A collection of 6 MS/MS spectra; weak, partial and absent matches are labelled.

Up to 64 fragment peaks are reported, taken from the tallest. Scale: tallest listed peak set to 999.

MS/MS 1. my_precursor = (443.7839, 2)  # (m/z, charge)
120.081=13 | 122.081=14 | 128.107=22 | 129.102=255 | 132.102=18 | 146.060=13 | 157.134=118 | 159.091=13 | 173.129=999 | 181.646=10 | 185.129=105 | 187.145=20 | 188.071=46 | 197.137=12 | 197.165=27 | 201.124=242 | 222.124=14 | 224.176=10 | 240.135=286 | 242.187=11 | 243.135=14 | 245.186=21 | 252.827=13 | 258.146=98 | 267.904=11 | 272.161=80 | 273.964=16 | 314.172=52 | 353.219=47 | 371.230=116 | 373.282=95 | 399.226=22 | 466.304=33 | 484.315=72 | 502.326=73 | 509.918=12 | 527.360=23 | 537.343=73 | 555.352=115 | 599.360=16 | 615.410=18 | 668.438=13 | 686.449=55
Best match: SLAIEKLL (0.95)
Chemical formula: C41H75N9O12
Intensity explained: 76%
Backbone bonds with an ion: 6 of 7
Marked peaks: 132.102 = y1; 157.134 = internal LA-CO; 173.129 = a2; 185.129 = internal LA; 201.124 = b2; 240.135 = internal EK-H2O; 242.187 = internal KL; 243.135 = internal IE; 245.186 = y2; 258.146 = internal EK; 272.161 = b3; 314.172 = internal AIE; 353.219 = internal IEK-H2O; 371.230 = internal IEK; 373.282 = y3; 484.315 = y4-H2O; 502.326 = y4; 615.410 = y5; 668.438 = y6-H2O; 686.449 = y6

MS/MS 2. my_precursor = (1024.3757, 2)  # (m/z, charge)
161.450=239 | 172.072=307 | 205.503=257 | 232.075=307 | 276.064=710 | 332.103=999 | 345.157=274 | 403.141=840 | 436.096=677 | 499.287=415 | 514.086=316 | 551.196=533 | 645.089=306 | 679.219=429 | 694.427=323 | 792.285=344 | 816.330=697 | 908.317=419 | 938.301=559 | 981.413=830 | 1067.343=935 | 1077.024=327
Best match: C[Carbamidomethyl]DC[Carbamidomethyl]KDGSDEPGTSAC[Carbamidomethyl]GNAF (0.90)
Chemical formula: C78H118N24O35S3
Intensity explained: 65%
Backbone bonds with an ion: 5 of 18
Marked peaks: 172.072 = internal GN; 232.075 = internal AC[Carbamidomethyl]; 276.064 = b2; 332.103 = internal C[Carbamidomethyl]GN; 403.141 = internal AC[Carbamidomethyl]GN; 436.096 = b3; 551.196 = y5-NH3; 679.219 = b5; 938.301 = b8; 981.413 = y10; 1067.343 = b9

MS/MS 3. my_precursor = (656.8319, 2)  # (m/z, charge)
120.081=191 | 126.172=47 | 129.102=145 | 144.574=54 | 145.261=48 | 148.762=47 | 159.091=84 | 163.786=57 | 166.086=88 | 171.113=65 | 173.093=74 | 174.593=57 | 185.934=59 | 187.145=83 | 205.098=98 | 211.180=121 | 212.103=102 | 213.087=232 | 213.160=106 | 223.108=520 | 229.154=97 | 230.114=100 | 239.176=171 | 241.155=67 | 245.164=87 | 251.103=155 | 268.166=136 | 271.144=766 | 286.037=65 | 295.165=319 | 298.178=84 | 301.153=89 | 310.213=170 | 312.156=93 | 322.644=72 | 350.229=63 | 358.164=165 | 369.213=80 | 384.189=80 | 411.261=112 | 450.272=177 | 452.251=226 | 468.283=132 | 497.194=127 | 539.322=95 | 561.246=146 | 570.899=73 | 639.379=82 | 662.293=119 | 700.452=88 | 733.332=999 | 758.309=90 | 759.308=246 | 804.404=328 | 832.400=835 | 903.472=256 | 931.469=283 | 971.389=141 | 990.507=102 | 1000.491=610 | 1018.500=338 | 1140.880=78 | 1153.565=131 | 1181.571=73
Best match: RSAMDTAVVSYL (0.99)
Chemical formula: C56H93N15O19S
Intensity explained: 43%
Backbone bonds with an ion: 7 of 11
Marked peaks: 295.165 = y2; 322.644 = b6-H2O²⁺; 358.164 = b7-H2O²⁺; 561.246 = b5; 662.293 = b6; 733.332 = b7; 804.404 = a8; 832.400 = b8; 903.472 = a9; 931.469 = b9; 990.507 = a10; 1000.491 = b10-H2O; 1018.500 = b10; 1153.565 = a11; 1181.571 = b11

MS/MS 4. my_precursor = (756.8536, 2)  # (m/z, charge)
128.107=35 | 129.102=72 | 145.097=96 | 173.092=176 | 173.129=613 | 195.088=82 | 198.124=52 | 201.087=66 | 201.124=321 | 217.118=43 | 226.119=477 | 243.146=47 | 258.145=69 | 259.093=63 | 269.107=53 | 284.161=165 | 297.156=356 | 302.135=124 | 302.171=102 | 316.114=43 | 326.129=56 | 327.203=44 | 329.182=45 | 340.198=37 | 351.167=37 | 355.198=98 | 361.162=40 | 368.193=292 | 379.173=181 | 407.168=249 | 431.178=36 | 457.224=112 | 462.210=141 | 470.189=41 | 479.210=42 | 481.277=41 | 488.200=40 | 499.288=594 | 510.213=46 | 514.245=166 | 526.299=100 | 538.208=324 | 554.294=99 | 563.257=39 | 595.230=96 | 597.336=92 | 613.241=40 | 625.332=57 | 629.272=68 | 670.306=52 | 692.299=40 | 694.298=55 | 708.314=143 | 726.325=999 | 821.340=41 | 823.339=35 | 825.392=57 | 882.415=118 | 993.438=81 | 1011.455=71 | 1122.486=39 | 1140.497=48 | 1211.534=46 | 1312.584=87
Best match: not identified

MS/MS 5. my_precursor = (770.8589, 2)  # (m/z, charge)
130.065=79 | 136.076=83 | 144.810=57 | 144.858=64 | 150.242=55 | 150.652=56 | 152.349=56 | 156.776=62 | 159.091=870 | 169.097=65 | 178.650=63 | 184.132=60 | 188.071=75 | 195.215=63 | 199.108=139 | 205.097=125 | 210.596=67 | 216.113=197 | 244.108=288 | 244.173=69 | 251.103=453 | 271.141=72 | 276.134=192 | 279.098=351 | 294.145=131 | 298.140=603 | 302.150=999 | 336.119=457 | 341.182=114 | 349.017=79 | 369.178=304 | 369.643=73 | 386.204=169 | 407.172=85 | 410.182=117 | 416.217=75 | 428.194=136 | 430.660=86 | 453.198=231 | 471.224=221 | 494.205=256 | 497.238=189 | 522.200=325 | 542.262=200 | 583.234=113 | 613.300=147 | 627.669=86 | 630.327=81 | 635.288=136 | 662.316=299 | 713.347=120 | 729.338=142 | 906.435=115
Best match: DYGWIPFPEAAQF (0.90)
Chemical formula: C76H97N15O20
Intensity explained: 56%
Backbone bonds with an ion: 6 of 12
Marked peaks: 136.076 = immonium Y; 159.091 = immonium W; 251.103 = a2; 271.141 = internal AAQ; 276.134 = y2-H2O; 279.098 = b2; 294.145 = y2; 298.140 = internal PEA; 336.119 = b3; 369.178 = internal PEAA; 407.172 = internal YGW; 471.224 = internal PFPE; 494.205 = a4; 497.238 = internal PEAAQ; 522.200 = b4; 542.262 = internal PFPEA; 613.300 = internal PFPEAA; 635.288 = b5; 662.316 = y6; 906.435 = y8

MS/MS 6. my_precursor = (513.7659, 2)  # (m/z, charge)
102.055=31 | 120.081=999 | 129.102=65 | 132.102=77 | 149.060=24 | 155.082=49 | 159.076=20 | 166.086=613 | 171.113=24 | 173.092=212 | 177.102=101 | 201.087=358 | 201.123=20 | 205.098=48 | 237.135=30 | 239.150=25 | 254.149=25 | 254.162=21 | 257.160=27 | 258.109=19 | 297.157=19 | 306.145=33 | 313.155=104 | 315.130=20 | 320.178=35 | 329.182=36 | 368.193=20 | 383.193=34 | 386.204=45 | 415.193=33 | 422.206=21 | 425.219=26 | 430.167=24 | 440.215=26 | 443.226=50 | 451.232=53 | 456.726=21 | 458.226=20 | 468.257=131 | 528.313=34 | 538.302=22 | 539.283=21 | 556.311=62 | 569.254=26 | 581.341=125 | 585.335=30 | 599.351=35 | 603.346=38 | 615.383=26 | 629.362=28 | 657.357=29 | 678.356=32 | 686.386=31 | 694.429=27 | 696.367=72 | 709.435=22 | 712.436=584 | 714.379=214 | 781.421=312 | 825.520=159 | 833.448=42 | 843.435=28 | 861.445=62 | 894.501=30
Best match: KQEGLTGFF (0.99)
Chemical formula: C48H71N11O14
Intensity explained: 52%
Backbone bonds with an ion: 7 of 8
Marked peaks: 102.055 = immonium E; 120.081 = immonium F; 159.076 = internal TG; 166.086 = y1; 171.113 = internal GL; 177.102 = internal GF-CO; 205.098 = internal GF; 239.150 = b2-H2O; 257.160 = b2; 258.109 = internal QE; 306.145 = internal TGF; 313.155 = y2; 315.130 = internal QEG; 320.178 = b6-H2O²⁺; 329.182 = b6²⁺; 368.193 = b3-H2O; 386.204 = b3; 425.219 = b4-H2O; 443.226 = b4; 528.313 = a5; 538.302 = b5-H2O; 539.283 = b5-NH3; 556.311 = b5; 629.362 = a6; 657.357 = b6; 686.386 = a7; 696.367 = b7-H2O; 714.379 = b7; 833.448 = a8; 843.435 = b8-H2O; 861.445 = b8

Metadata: The material is from Caenorhabditis elegans. Meiotic nuclei isolated from young adults; anti-HA immunoprecipitation of SYP-4::HA, SDS-PAGE, in-gel trypsin or chymotrypsin digestion; nanoLC C18 (HSS T3) coupled to Orbitrap Fusion Lumos, positive mode, data-dependent MS/MS; Mascot search with phospho (STY). The proteins underwent chymotrypsin digestion.